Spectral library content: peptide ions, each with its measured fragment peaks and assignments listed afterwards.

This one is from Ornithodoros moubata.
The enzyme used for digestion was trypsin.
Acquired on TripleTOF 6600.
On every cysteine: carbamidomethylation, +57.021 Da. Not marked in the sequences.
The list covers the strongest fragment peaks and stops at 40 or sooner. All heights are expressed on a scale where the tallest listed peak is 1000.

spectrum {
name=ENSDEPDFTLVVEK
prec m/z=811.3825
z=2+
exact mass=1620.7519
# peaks
147.11 = 246 (y1)
181.06 = 226
199.08 = 225
203.07 = 224
208.07 = 205
209.05 = 160
213.09 = 328
226.08 = 1000 (b2-H2O)
244.09 = 164 (b2)
245.08 = 445
258.14 = 369 (y2-H2O)
268.10 = 246
276.15 = 403 (y2)
281.09 = 226
295.11 = 328
296.10 = 307
313.12 = 246 (b3-H2O)
314.09 = 247 (b3-NH3)
314.19 = 186
332.14 = 225
339.13 = 225
360.16 = 240 (int(PDF))
364.14 = 205
365.10 = 417
375.23 = 837 (y3)
410.13 = 328
411.12 = 292
428.14 = 446 (b4-H2O)
443.20 = 574
461.21 = 319
474.31 = 246 (y4)
524.29 = 184 (y9++)
546.28 = 233
556.30 = 205
557.24 = 164
574.28 = 414
645.37 = 165
673.37 = 336 (int(PDFTLV))
835.51 = 184 (y7)
1047.56 = 238 (y9)
}
How sure: confident

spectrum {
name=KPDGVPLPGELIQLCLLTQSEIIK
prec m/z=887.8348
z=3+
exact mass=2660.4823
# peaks
120.08 = 110
138.05 = 120
171.16 = 110
183.15 = 110
204.09 = 245
260.19 = 94 (y2)
369.18 = 95 (int(PDGV))
397.21 = 226 (int(LPGE))
494.26 = 96 (int(PLPGE))
497.27 = 282 (b5)
498.26 = 109
510.29 = 95 (int(PGELI))
579.31 = 173 (int(PDGVPL))
589.35 = 180 (y5)
608.86 = 94 (b12++)
630.36 = 94
638.36 = 99 (int(PGELIQ))
701.42 = 126
707.41 = 621 (b7)
717.40 = 130 (y6)
815.50 = 109
818.46 = 657 (y7)
848.51 = 109
931.55 = 684 (y8)
939.55 = 94
990.50 = 464 (b10)
1041.63 = 125
1044.63 = 452 (y9)
1103.60 = 164
1103.61 = 989 (b11)
1187.64 = 182 (y10-NH3)
1204.64 = 1000 (y10)
1205.67 = 297 (y10 isotope)
1216.68 = 569 (b12)
1217.70 = 202 (b12 isotope)
1317.75 = 484 (y11)
1344.76 = 157 (b13)
1445.82 = 417 (y12)
1457.83 = 109 (b14)
1457.84 = 158
}
How sure: confident